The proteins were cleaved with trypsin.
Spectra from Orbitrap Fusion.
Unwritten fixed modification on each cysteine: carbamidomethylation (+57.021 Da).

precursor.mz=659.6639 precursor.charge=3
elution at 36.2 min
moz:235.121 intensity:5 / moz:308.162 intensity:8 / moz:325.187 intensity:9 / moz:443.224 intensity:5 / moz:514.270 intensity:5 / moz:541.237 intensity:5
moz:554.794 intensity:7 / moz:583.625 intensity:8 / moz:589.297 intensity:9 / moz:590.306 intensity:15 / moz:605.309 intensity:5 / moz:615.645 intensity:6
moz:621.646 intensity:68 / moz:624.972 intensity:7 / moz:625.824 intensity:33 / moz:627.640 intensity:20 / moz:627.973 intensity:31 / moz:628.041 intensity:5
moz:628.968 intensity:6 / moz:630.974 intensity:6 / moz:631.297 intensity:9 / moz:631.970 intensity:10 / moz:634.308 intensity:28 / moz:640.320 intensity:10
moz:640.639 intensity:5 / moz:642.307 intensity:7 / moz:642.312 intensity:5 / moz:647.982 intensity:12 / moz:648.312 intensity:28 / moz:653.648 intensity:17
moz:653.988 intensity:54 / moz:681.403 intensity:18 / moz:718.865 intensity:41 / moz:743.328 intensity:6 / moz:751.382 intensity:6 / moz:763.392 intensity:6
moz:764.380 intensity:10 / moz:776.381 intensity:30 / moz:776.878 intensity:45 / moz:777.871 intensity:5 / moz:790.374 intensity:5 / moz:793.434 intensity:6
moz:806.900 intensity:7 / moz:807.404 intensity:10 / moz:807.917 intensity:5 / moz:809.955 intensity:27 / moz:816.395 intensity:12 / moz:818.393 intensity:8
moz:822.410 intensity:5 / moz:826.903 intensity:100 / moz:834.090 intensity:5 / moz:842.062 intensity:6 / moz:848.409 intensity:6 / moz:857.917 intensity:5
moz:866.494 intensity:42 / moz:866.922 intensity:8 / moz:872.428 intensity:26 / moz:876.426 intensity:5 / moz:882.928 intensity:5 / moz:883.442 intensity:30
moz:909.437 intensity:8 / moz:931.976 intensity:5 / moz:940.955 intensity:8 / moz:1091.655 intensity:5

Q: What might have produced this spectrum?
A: NPITDWAAYEDKLRER [0.99]

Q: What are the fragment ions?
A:
554.794  y8++
590.306  y9++
625.824  y10++
718.865  y11++
776.381  y12++
826.903  y13++
883.442  y14++
589.297  y14+++
931.976  y15++
621.646  y15+++
325.187  b3
818.393  y13-NH3++
308.162  b3-NH3
653.988  p-NH3+++
776.878  y12++ isotope